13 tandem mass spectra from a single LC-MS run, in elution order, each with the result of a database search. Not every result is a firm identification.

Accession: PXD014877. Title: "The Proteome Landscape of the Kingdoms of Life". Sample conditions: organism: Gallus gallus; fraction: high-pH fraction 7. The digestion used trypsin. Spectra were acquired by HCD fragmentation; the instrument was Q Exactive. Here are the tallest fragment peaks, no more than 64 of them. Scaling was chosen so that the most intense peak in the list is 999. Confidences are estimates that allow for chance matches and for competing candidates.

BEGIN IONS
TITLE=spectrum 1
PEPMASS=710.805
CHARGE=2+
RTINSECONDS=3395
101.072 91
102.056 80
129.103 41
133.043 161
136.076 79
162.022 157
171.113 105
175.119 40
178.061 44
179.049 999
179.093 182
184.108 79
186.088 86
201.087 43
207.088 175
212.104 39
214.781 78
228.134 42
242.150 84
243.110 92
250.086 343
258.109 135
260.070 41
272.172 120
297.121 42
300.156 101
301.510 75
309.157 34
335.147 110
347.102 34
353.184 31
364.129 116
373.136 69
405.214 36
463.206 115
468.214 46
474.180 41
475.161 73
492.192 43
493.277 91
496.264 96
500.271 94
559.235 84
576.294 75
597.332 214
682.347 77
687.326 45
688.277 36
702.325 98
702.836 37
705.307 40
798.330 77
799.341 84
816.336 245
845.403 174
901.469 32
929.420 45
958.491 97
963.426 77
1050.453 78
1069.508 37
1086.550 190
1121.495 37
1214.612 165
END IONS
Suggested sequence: LGGSEDEQIQNAC[Carbamidomethyl] [99%]
Annotation:
- y1, 179.049
- y2, 250.086
- y3, 364.129
- y4, 492.192
- b2, 171.113
- b3, 228.134
- b6, 559.235
- b7, 688.277
- b8, 816.336
- b9, 929.420
- y3-NH3, 347.102
- y4-H2O, 474.180
- y4-NH3, 475.161
- b8-H2O, 798.330
- internal-DEQ, 373.136
- immonium Q, 101.072
- immonium E, 102.056
- immonium C(cam), 133.043

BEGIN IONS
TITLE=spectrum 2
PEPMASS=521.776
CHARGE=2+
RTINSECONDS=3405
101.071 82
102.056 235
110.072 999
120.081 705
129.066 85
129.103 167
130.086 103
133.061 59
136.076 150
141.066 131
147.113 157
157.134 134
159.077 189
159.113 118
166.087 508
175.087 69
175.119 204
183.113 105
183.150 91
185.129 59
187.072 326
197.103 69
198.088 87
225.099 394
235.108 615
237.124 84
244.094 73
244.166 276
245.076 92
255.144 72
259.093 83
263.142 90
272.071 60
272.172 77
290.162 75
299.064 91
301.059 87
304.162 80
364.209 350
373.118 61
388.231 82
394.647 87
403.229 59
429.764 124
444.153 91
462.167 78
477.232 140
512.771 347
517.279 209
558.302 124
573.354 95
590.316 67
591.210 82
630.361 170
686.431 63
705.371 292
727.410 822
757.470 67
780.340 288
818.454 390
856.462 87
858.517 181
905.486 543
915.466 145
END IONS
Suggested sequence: HSLFSAQPR [99%]
Annotation:
- y1, 175.119
- y2, 272.172
- y5, 558.302
- y6, 705.371
- y7, 818.454
- y8, 905.486
- b2, 225.099
- y2-NH3, 255.144
- a2, 197.103
- precursor-H2O++, 512.771
- immonium Q, 101.071
- immonium H, 110.072
- immonium F, 120.081

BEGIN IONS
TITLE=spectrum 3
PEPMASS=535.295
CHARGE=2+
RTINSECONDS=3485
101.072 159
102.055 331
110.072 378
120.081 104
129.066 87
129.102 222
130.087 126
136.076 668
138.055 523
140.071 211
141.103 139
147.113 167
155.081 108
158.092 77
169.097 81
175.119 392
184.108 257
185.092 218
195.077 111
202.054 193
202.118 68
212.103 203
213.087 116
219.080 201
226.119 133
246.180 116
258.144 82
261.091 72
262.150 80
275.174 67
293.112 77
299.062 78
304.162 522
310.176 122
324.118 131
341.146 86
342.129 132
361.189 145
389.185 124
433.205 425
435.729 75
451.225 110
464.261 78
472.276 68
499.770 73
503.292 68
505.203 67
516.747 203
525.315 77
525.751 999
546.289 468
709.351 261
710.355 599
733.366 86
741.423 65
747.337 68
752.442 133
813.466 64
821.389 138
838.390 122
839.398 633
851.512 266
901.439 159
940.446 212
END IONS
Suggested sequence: SMVNLHIQK [40%] / AM[Oxidation]VNLHIQK [30%]
Different peptides fit this precursor.
Annotation for the first candidate:
- y1, 147.113
- y2, 275.174
- y4, 525.315
- y6, 752.442
- y7, 851.512
- b2, 219.080
- y1-H2O, 129.102
- y1-NH3, 130.087
- y2-NH3, 258.144
- immonium Q, 101.072
- immonium H, 110.072

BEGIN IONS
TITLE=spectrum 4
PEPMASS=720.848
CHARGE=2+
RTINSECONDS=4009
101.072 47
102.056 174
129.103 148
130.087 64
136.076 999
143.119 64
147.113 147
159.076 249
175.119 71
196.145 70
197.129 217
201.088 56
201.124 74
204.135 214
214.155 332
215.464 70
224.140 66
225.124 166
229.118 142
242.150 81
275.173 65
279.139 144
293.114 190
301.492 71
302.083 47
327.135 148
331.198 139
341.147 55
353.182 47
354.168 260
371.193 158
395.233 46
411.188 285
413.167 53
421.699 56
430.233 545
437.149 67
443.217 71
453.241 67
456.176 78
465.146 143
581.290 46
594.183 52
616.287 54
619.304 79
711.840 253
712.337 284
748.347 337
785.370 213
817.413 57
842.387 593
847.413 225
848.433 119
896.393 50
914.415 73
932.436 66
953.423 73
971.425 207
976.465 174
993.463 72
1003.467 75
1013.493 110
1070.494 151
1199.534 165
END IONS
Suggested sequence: QLEVEPEE[Carbamidomethyl]PEGK [65%] / QLEVEPE[Carbamidomethyl]EPEGK [10%]
Same sequence; the site is what is uncertain.
Annotation for the first candidate:
- y1, 147.113
- y2, 204.135
- y4, 430.233
- y5, 616.287
- y7, 842.387
- y7++, 421.699
- y8, 971.425
- y9, 1070.494
- y10, 1199.534
- b2, 242.150
- b3, 371.193
- y1-H2O, 129.103
- y1-NH3, 130.087
- y8-H2O, 953.423
- b2-H2O, 224.140
- b2-NH3, 225.124
- b3-H2O, 353.182
- b3-NH3, 354.168
- b4-NH3, 453.241
- b5-H2O, 581.290
- b8-H2O, 993.463
- a1, 101.072
- a2, 214.155
- precursor-H2O++, 711.840
- precursor-NH3++, 712.337
- internal-EV-CO, 201.124
- internal-EV, 229.118
- internal-PEE[Carbamidomethyl], 413.167
- immonium E, 102.056

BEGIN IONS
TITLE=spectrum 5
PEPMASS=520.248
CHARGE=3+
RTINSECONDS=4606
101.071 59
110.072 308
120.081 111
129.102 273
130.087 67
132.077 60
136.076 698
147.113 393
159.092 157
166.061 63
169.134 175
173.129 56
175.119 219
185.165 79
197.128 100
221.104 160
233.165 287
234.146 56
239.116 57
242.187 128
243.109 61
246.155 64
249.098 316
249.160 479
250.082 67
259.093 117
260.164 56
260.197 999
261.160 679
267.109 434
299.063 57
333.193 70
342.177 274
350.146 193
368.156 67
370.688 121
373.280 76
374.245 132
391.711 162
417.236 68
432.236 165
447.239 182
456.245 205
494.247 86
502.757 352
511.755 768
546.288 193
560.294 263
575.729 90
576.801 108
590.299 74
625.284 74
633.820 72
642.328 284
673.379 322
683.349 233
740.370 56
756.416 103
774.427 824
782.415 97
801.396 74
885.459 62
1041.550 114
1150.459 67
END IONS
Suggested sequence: not identified

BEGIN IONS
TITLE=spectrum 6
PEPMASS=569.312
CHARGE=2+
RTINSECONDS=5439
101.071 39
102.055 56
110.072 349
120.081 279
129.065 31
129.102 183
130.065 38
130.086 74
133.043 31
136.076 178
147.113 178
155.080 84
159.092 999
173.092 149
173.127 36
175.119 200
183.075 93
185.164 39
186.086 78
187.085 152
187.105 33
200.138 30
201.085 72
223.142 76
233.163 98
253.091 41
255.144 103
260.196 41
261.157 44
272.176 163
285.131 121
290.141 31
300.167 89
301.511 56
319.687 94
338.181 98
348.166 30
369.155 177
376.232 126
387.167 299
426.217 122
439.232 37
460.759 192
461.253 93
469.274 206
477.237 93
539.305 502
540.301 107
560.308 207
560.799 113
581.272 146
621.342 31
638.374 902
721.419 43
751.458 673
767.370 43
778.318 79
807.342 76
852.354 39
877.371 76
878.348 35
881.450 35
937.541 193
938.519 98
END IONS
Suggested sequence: EAWLVIH[Carbamidomethyl]GR [75%]
Annotation:
- y1, 175.119
- y3, 426.217
- y4, 539.305
- y5, 638.374
- y5++, 319.687
- y6, 751.458
- y6++, 376.232
- y7, 937.541
- y7++, 469.274
- b2, 201.085
- b3, 387.167
- y5-NH3, 621.342
- y7-NH3++, 460.759
- b2-H2O, 183.075
- b3-H2O, 369.155
- a1, 102.055
- a2, 173.092
- precursor-H2O++, 560.308
- precursor-NH3++, 560.799
- immonium H, 110.072
- immonium W, 159.092

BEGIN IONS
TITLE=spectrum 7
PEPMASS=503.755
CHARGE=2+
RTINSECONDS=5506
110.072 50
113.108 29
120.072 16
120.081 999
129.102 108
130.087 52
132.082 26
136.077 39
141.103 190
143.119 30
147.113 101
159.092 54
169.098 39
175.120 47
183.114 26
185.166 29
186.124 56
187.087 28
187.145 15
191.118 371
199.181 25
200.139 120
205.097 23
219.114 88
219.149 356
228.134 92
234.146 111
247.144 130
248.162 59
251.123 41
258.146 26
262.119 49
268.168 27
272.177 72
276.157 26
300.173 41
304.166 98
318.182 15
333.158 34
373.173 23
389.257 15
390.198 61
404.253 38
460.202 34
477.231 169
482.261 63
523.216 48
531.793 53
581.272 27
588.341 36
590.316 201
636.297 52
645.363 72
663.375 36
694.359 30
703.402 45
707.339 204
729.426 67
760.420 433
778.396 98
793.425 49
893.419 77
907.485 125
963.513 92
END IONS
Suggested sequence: IWALC[Carbamidomethyl]DTK [90%]
Annotation:
- y1, 147.113
- y2, 248.162
- y4, 523.216
- y5, 636.297
- y6, 707.339
- y7, 893.419
- b2, 300.173
- y1-H2O, 129.102
- y1-NH3, 130.087
- a2, 272.177
- immonium W, 159.092

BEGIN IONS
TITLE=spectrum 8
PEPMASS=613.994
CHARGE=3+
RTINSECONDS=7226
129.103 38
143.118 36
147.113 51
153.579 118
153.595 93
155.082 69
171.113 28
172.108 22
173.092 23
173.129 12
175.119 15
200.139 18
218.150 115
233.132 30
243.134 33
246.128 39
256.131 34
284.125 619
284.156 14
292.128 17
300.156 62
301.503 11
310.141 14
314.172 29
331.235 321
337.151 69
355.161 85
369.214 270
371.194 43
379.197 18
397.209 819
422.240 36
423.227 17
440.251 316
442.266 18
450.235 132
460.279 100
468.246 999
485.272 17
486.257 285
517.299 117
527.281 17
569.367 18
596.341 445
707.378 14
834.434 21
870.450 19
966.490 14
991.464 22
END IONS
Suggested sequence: VAPWWPRMQAVGELAK picked at isotope +1 [85%]
Annotation:
- y1, 147.113
- y2, 218.150
- y3, 331.235
- y4, 460.279
- y5, 517.299
- y15++, 870.450
- b2, 171.113
- y1-H2O, 129.103
- y2-H2O, 200.139
- y4-H2O, 442.266
- a2, 143.118

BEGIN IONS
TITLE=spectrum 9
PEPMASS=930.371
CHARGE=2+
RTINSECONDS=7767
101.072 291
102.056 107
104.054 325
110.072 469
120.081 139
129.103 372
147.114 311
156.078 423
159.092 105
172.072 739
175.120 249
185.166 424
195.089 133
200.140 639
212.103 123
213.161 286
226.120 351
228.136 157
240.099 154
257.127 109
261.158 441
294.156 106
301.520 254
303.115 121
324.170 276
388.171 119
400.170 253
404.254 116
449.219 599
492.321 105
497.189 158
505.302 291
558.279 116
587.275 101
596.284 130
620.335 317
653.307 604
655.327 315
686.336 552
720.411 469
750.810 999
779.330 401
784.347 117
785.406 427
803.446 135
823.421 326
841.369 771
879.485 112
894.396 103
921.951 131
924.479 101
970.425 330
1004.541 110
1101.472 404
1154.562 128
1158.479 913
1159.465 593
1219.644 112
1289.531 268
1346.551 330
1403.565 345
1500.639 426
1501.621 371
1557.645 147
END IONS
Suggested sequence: GNMGPGGMGMEGMGFGMNK [99%]
Annotation:
- y1, 147.114
- y2, 261.158
- y4, 449.219
- y5, 596.284
- y6, 653.307
- y7, 784.347
- y8, 841.369
- y9, 970.425
- y10, 1101.472
- y11, 1158.479
- y12, 1289.531
- y13, 1346.551
- y14, 1403.565
- y15, 1500.639
- y15++, 750.810
- y16, 1557.645
- y16++, 779.330
- b2, 172.072
- b3, 303.115
- y1-H2O, 129.103
- b6-NH3, 497.189
- internal-GPG, 212.103
- internal-NMGP, 400.170
- immonium E, 102.056
- immonium M, 104.054
- immonium F, 120.081

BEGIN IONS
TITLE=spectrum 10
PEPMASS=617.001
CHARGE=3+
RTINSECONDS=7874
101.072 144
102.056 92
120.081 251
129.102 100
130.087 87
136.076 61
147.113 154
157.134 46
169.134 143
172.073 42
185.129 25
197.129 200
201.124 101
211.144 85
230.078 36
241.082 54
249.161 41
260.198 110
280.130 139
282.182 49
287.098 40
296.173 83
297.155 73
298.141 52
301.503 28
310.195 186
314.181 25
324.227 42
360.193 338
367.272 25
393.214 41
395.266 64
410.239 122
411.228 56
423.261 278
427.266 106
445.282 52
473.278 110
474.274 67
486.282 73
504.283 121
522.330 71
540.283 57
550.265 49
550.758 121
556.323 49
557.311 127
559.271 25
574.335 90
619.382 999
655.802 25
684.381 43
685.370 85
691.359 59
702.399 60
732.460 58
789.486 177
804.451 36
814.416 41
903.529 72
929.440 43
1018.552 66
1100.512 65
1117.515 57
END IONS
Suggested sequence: QK[Carbamidomethyl]LFQEDNGLPVYLK [35%] / QK[Carbamidomethyl]LFQEDNGIPVYLK [35%] / [Carbamidomethyl]-QKLFQEDNGLPVYLK [5%]
Annotation for the first candidate:
- y1, 147.113
- y2, 260.198
- y3, 423.261
- y4, 522.330
- y5, 619.382
- y5++, 310.195
- y6, 732.460
- y7, 789.486
- y8, 903.529
- y9, 1018.552
- b2, 314.181
- b3, 427.266
- b4, 574.335
- b5, 702.399
- b9, 1117.515
- b9++, 559.271
- y1-H2O, 129.102
- y1-NH3, 130.087
- b2-H2O, 296.173
- b2-NH3, 297.155
- b3-NH3, 410.239
- b4-H2O, 556.323
- b4-NH3, 557.311
- b5-H2O, 684.381
- b5-NH3, 685.370
- b6-NH3, 814.416
- b7-NH3, 929.440
- b9-NH3, 1100.512
- b9-H2O++, 550.265
- b9-NH3++, 550.758
- a1, 101.072
- internal-PV-CO, 169.134
- internal-NG, 172.073
- internal-PV, 197.129
- internal-LP, 211.144
- internal-DN, 230.078
- internal-DNG, 287.098
- internal-PVY, 360.193
- internal-LPVY, 473.278
- immonium E, 102.056
- immonium F, 120.081
- immonium Y, 136.076

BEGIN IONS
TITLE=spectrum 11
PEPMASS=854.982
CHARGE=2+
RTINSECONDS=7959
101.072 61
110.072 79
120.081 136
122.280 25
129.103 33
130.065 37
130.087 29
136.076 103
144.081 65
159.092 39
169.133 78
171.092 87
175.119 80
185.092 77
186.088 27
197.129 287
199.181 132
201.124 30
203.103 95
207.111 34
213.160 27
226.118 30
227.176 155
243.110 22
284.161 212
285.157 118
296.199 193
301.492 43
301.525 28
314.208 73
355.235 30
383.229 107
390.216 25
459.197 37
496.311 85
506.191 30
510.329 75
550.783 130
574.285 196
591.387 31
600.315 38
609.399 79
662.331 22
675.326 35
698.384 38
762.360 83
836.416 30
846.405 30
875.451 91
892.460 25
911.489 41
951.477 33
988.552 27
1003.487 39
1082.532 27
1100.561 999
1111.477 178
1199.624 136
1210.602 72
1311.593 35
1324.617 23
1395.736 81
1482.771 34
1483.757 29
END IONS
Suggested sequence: LLSPVVPQISTPQSN[Deamidated]K [70%] / LLSPVVPQISTPQ[Deamidated]SNK [30%]
Same sequence; the site is what is uncertain.
Annotation for the first candidate:
- y5, 574.285
- y6, 675.326
- y7, 762.360
- y8, 875.451
- y9, 1003.487
- y10, 1100.561
- y10++, 550.783
- y11, 1199.624
- y11++, 600.315
- y13, 1395.736
- y13++, 698.384
- y14, 1482.771
- b2, 227.176
- b3, 314.208
- b5, 510.329
- b6, 609.399
- y1-H2O, 129.103
- y1-NH3, 130.087
- y10-H2O, 1082.532
- b3-H2O, 296.199
- b6-H2O, 591.387
- a2, 199.181
- internal-PV-CO, 169.133
- internal-SP, 185.092
- internal-PV, 197.129
- internal-LS, 201.124
- internal-PQ, 226.118
- internal-SPV, 284.161
- internal-SPVV, 383.229
- immonium Q, 101.072

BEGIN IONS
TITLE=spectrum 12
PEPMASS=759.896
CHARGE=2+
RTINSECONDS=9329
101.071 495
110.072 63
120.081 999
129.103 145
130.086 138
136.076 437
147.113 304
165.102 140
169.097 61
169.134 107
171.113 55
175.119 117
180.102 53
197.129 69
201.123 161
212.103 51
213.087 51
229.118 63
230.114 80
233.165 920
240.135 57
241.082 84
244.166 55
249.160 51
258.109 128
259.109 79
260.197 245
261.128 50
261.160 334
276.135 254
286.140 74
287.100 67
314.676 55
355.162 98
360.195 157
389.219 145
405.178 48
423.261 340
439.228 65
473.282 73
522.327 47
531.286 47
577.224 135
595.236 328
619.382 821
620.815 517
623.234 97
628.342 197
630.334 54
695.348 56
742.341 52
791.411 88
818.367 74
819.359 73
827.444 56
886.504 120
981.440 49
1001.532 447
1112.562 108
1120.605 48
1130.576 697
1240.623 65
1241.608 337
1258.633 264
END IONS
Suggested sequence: LFQEDN[Ammonia-loss]GLPVYLK [35%] / LFQEDN[Ammonia-loss]GIPVYLK [35%]
I/L variants: identical fragment masses.
Annotation for the first candidate:
- y1, 147.113
- y2, 260.197
- y3, 423.261
- y4, 522.327
- y5, 619.382
- y8, 886.504
- y9, 1001.532
- y10, 1130.576
- y11, 1258.633
- b2, 261.160
- b3, 389.219
- y1-H2O, 129.103
- y1-NH3, 130.086
- y10-H2O, 1112.562
- y11-H2O, 1240.623
- y11-H2O++, 620.815
- a2, 233.165
- internal-PV-CO, 169.134
- internal-GL, 171.113
- internal-PV, 197.129
- internal-QE-CO, 230.114
- internal-QE, 258.109
- internal-FQ, 276.135
- internal-PVY, 360.195
- internal-FQE, 405.178
- immonium Q, 101.071
- immonium F, 120.081
- immonium Y, 136.076

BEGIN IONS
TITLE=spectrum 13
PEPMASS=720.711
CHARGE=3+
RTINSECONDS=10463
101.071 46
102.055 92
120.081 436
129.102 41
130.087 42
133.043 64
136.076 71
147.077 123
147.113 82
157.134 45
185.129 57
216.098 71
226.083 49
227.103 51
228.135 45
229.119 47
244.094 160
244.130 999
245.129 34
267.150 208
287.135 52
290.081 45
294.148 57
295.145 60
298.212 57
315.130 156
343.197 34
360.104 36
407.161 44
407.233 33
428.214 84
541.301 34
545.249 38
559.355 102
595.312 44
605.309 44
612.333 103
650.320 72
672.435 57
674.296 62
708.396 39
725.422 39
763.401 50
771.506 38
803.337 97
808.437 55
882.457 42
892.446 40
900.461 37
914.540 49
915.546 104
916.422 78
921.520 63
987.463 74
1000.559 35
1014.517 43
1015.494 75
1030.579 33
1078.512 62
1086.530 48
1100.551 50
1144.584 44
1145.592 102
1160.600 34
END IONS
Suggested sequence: NEALIALLNEGEELDQLM[Oxidation]K picked at isotope +1 [85%]
Annotation:
- y1, 147.113
- y2, 294.148
- y3, 407.233
- y5, 650.320
- y6, 763.401
- y7, 892.446
- y9, 1078.512
- b2, 244.094
- b3, 315.130
- b4, 428.214
- b5, 541.301
- b6, 612.333
- b7, 725.422
- y1-H2O, 129.102
- y1-NH3, 130.087
- y18-NH3++, 1014.517
- b2-H2O, 226.083
- b6-NH3, 595.312
- b7-NH3, 708.396
- a2, 216.098
- a3, 287.135
- internal-ALI, 298.212
- immonium Q, 101.071
- immonium E, 102.055